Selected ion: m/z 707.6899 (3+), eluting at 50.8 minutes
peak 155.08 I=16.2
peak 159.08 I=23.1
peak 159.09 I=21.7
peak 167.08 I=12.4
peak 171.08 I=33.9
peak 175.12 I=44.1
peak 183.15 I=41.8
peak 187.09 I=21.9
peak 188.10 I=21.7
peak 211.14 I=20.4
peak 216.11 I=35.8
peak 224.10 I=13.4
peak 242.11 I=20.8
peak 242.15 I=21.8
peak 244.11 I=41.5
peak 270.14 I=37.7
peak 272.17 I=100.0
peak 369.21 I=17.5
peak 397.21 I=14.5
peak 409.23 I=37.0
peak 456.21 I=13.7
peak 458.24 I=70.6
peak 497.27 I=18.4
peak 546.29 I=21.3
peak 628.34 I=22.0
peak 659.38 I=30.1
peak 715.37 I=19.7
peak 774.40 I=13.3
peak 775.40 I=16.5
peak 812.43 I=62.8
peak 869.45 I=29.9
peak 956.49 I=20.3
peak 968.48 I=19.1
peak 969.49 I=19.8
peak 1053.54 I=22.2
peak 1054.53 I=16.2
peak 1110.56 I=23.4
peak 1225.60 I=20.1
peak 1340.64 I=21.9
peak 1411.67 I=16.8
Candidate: DAVQALQEAQGRAEREHGR
How sure: low, 60%
Alternative assignments: none found
Fragment ions:
159.08  a2
175.12  y1
812.43  b15(2+)
1054.53  b10

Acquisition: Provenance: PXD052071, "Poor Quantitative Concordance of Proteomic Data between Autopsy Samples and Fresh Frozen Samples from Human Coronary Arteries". Derived from Homo sapiens. Enzymatic digestion was performed using trypsin. Spectra from Q Exactive HF, fragmentation method HCD.